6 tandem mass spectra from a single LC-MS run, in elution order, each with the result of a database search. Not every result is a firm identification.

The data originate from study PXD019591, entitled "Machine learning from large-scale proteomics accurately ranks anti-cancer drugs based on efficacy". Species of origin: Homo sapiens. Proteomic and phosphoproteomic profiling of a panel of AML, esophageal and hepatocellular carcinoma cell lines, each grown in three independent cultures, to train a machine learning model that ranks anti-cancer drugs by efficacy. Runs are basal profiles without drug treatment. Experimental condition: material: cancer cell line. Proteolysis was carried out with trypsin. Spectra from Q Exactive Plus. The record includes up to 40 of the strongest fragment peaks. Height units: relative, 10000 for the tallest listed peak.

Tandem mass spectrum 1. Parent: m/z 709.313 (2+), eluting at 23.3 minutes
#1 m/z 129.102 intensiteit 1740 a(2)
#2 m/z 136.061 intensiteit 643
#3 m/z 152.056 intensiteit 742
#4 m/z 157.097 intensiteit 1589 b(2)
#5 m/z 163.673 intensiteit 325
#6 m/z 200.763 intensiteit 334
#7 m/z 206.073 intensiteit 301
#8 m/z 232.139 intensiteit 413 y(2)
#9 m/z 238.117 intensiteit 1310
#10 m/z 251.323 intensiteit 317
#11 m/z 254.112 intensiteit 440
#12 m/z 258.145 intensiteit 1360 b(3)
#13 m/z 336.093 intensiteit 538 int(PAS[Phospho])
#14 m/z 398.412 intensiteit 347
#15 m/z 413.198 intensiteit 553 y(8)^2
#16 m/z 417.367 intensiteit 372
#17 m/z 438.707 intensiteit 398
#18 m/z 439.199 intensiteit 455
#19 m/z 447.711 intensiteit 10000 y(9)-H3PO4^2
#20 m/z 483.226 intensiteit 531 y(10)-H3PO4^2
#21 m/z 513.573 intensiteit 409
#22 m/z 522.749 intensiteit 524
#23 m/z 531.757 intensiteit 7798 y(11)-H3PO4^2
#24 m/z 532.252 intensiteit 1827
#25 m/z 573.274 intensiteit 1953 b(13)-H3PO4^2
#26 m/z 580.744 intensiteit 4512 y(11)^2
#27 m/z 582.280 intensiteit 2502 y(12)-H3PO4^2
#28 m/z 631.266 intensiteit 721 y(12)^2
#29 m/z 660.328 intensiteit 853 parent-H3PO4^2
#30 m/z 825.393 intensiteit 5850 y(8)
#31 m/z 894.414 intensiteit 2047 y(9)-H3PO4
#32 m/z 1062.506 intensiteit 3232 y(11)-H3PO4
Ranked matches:
1. GVTPAS[Phospho]PSGHSQGR, probability 0.99

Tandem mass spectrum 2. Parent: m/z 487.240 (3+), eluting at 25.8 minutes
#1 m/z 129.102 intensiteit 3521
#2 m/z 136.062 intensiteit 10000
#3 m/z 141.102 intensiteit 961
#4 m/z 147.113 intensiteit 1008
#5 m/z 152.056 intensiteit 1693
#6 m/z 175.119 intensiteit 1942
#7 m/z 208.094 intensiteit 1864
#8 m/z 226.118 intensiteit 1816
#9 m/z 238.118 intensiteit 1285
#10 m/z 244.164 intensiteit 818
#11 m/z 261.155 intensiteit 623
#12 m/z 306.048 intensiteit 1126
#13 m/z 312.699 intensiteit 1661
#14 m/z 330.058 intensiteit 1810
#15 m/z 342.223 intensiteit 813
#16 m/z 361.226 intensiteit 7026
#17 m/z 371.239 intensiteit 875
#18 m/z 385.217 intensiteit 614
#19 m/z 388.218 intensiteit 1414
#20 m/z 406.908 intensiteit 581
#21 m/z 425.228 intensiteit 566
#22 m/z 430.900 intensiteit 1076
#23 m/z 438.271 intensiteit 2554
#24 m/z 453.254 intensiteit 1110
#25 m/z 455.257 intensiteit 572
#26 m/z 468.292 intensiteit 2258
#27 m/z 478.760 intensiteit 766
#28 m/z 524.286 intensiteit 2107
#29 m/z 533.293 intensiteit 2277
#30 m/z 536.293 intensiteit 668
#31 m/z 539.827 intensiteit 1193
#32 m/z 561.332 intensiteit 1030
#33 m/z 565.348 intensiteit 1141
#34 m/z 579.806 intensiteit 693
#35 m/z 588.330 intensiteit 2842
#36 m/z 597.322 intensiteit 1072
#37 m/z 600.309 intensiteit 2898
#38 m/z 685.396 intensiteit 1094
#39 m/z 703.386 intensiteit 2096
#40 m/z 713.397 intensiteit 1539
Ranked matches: unidentified

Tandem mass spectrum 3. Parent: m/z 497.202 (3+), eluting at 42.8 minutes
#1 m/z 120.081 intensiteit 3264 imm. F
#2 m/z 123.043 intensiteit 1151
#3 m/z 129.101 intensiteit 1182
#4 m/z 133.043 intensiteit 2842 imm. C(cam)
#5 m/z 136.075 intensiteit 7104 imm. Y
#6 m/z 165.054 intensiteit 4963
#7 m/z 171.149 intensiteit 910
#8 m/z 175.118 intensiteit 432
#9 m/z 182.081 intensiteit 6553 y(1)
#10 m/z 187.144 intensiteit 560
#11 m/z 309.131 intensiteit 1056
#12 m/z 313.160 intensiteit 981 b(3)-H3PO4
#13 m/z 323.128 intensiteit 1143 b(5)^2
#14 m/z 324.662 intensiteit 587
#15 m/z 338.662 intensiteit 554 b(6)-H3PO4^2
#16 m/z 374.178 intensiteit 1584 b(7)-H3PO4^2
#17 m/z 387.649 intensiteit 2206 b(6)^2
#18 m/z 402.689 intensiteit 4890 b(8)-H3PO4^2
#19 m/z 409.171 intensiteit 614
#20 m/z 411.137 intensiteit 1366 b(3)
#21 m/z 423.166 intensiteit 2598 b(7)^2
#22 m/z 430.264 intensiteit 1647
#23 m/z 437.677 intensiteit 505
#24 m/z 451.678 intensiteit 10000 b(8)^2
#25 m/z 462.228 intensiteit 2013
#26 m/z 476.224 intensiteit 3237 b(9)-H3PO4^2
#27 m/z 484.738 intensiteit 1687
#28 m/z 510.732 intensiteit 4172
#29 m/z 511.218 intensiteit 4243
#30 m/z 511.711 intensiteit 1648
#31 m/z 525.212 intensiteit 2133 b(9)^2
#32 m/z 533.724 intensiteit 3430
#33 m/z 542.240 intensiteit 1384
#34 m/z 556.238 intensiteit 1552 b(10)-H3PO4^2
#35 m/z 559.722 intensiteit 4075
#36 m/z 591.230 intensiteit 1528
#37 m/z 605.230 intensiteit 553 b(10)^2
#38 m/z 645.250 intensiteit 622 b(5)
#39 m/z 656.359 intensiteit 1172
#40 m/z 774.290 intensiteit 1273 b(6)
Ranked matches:
1. SRS[Phospho]PHEAGFC[Carbamidomethyl]VY, probability 0.80
2. S[Phospho]RSPHEAGFC[Carbamidomethyl]VY, probability 0.20
Same sequence; the site is what is uncertain.

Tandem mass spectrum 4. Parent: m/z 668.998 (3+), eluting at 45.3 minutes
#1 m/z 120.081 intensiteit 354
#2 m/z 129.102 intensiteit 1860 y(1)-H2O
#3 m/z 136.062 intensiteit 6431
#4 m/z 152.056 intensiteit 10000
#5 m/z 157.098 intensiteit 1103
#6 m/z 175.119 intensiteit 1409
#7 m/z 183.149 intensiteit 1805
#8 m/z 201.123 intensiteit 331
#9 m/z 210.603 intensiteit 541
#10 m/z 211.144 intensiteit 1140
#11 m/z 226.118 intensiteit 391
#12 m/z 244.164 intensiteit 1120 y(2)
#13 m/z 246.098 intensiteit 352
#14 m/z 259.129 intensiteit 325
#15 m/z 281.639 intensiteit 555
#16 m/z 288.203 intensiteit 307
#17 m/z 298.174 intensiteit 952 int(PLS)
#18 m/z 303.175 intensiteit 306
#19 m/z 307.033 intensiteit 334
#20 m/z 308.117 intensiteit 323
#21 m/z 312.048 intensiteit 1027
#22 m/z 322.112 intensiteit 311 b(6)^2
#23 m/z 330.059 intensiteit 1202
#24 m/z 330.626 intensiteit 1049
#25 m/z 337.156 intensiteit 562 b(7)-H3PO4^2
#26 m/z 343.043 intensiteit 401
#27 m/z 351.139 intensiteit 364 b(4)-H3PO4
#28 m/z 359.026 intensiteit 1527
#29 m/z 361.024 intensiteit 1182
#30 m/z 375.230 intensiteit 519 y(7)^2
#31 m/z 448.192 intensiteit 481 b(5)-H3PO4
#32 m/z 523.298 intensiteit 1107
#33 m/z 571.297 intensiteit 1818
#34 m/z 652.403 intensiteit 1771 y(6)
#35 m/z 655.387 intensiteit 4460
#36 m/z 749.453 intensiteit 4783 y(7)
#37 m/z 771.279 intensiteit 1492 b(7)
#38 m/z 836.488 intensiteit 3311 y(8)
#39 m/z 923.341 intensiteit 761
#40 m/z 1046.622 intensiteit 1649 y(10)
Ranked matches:
1. HGSS[Phospho]PPQSTPLSPPPLTPK, probability 0.75
2. HGS[Phospho]SPPQSTPLSPPPLTPK, probability 0.20
Same sequence; the site is what is uncertain.

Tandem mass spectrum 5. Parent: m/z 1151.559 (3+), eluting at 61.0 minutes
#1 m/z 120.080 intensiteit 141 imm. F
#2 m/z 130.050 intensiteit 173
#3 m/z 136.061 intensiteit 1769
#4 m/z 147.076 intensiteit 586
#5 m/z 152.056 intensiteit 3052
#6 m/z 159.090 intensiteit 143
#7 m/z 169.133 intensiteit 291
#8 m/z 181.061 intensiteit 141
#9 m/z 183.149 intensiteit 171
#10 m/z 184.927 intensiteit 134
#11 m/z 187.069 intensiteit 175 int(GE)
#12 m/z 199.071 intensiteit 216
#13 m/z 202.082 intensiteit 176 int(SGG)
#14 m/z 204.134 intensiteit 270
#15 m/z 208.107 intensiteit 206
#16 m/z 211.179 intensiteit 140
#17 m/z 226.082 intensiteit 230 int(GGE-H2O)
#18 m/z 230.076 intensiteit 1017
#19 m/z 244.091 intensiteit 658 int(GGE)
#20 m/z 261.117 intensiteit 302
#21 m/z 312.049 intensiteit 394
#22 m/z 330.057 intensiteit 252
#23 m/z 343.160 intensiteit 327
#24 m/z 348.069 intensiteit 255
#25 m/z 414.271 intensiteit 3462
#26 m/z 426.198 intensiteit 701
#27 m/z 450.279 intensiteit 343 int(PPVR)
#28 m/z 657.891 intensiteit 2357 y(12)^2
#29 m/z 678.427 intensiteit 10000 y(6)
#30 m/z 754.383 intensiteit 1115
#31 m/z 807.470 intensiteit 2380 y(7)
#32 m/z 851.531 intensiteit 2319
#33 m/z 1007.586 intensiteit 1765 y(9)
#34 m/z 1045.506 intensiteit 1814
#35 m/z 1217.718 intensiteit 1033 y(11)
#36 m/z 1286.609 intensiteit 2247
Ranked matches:
1. RGPLSQNGSFGPS[Phospho]PVSGGEC[Carbamidomethyl]SPPLTVEPPVRPL, probability 0.20
2. RGPLSQNGSFGPSPVSGGEC[Carbamidomethyl]S[Phospho]PPLTVEPPVRPL, probability 0.20
3. RGPLSQNGSFGPSPVS[Phospho]GGEC[Carbamidomethyl]SPPLTVEPPVRPL, probability 0.05
4. RGPLSQNGS[Phospho]FGPSPVSGGEC[Carbamidomethyl]SPPLTVEPPVRPL, probability 0.05
Same sequence; the site is what is uncertain.

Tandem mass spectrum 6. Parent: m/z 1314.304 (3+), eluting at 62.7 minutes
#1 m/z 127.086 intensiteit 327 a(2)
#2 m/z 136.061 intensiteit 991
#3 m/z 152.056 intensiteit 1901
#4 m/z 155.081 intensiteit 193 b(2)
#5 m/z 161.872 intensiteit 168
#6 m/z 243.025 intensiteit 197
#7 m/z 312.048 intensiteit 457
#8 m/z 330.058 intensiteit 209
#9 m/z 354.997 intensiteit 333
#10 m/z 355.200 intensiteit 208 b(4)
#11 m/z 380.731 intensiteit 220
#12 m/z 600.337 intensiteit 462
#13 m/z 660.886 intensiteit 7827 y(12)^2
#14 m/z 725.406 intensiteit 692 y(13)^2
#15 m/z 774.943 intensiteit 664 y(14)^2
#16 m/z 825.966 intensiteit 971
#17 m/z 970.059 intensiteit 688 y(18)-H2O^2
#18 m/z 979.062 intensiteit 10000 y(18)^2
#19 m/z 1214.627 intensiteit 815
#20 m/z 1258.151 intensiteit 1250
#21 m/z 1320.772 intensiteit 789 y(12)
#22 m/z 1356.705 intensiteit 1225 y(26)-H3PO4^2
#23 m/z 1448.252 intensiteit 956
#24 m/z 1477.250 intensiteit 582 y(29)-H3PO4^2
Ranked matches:
1. GPLSQNGSFGPSPVSGGEC[Carbamidomethyl]S[Phospho]PPLTVEPPVRPLSATLNR picked at isotope +2, probability 0.35
2. GPLSQN[Deamidated]GS[Phospho]FGPSPVSGGEC[Carbamidomethyl]SPPLTVEPPVRPLSATLNR picked at isotope +1, probability 0.10
3. GPLSQNGSFGPSPVS[Phospho]GGEC[Carbamidomethyl]SPPLTVEPPVRPLSATLNR picked at isotope +2, probability 0.10